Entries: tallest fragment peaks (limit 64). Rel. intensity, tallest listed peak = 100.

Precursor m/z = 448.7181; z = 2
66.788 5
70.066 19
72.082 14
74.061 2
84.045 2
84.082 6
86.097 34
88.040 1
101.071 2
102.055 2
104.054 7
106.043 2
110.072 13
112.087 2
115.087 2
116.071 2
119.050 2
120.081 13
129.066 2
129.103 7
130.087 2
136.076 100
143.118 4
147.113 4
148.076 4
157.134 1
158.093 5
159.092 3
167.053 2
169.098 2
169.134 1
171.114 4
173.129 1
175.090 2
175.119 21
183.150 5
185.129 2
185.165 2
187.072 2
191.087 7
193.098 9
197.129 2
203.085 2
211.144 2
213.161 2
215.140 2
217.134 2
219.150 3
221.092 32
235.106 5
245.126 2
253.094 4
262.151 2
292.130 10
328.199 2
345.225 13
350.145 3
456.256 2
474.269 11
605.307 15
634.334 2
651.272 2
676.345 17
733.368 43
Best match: YGAMEGLR
Certainty: 0.99
Next best: none
PTMs: none
Intensity explained: 68%
Backbone bonds with an ion: 6 of 7
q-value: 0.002
Protein match: Small ribosomal subunit protein uS7 (rpsG, A0ABY3Z3I8)
Peptide ends: one end was not made by the enzyme
Residues the ladder does not order: G6-L7
Identified fragments: 175.12 y1 | 345.23 y3 | 474.27 y4 | 605.31 y5 | 676.35 y6 | 733.37 y7 | 221.09 b2 | 292.13 b3 | 158.09 y1-17 | 328.20 y3-17 | 456.26 y4-18 | 203.09 b2-18 | 193.10 a2 | 101.07 int GA-28 | 129.07 int GA | 143.12 int GL-28 | 171.11 int GL | 187.07 int EG | 84.05 imm. E-18 | 86.10 imm. L/I | 102.06 imm. E | 104.05 imm. M | 112.09 imm. R-17 | 136.08 imm. Y

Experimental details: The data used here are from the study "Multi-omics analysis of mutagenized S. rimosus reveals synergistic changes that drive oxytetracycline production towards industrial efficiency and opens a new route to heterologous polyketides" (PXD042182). Species: Streptomyces rimosus subsp. rimosus. The protease used was trypsin. Source instrument: Q Exactive HF. Processing: isotope clusters collapsed and converted to charge 1; other peaks left as measured.